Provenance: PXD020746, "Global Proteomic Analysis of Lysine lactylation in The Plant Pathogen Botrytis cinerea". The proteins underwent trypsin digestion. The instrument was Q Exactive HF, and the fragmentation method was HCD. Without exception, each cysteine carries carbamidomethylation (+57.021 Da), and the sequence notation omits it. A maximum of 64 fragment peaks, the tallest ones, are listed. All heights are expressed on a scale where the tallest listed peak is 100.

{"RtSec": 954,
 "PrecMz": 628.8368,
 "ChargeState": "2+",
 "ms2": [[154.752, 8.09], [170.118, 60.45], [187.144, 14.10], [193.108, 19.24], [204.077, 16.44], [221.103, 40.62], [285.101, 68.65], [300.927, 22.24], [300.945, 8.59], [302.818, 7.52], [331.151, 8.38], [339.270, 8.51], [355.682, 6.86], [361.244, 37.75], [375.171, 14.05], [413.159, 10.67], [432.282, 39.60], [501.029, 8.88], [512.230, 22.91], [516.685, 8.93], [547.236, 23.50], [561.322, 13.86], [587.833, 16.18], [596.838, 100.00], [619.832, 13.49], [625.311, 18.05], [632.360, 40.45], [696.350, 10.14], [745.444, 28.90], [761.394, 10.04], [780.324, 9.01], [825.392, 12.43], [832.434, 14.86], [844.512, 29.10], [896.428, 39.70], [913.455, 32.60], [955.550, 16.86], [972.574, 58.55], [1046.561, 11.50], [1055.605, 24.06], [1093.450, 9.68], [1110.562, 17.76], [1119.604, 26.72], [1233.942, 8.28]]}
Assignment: HM[+15.9949]QVIAEAK[+86.0368]K (80%); or HM[+15.9949]QVIAEAKK[+86.0368] (10%)
The site of the modification is ambiguous.
Neutral mass: 1255.659 Da
Annotated peaks (first sequence): 221.103 is b2-CH4SO, 285.101 is b2, 361.244 is y2, 375.171 is internal-M[+15.9949]QV, 413.159 is b3, 432.282 is y3, 512.230 is b4, 561.322 is y4, 596.838 is precursor-CH4SO 2+, 619.832 is precursor-H2O 2+, 625.311 is b5, 632.360 is y5, 696.350 is b6, 745.444 is y6, 761.394 is b7-CH4SO, 825.392 is b7, 832.434 is b8-CH4SO, 844.512 is y7, 896.428 is b8, 955.550 is y8-NH3, 972.574 is y8, 1046.561 is b9-CH4SO, 1055.605 is y9-CH4SO, 1110.562 is b9, 1119.604 is y9